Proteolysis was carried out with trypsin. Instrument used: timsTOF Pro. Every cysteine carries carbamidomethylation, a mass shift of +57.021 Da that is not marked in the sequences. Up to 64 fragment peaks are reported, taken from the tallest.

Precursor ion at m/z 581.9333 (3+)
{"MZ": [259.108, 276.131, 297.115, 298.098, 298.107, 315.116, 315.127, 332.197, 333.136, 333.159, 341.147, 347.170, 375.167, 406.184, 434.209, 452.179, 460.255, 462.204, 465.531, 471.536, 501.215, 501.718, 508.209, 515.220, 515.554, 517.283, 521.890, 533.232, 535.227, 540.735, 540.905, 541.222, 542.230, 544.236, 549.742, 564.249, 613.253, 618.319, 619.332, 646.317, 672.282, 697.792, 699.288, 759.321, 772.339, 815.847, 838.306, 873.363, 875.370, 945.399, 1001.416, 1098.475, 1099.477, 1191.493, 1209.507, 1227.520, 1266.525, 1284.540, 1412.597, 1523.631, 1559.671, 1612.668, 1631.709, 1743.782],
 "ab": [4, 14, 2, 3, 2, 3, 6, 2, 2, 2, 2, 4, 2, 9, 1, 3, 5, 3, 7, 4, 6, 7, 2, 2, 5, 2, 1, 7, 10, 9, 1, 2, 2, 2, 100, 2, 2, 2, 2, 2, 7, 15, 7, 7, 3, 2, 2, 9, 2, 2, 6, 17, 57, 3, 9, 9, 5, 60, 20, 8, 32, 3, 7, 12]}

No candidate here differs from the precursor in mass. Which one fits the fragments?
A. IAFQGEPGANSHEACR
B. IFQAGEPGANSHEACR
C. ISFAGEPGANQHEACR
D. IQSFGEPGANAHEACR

A fits best. A count of matched b and y ions gives 18 for A, 15 for B, 5 for C and 4 for D.

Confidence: 0.99
Peaks accounted for:
549.74	y10++
1284.54	y12+
1559.67	y14+
1412.60	y13+
1098.48	y10+
697.79	y13-H2O++
1743.78	precursor+
535.23	y4+
1227.52	y11+
1209.51	y11-H2O+
406.18	y3+
873.36	y7+
540.74	y10-H2O++
672.28	y5+
501.72	y9++ isotope
759.32	y6+
501.22	y9++
1001.42	y9+
460.26	b4+
1266.53	y12-H2O+
347.17	AFQ internal
471.54	y13+++
332.20	b3+
564.25	PGANSH internal
815.85	y15++
544.24	y15+++
541.22	y10-NH3++
646.32	b6+
341.15	GEPG internal
517.28	b5+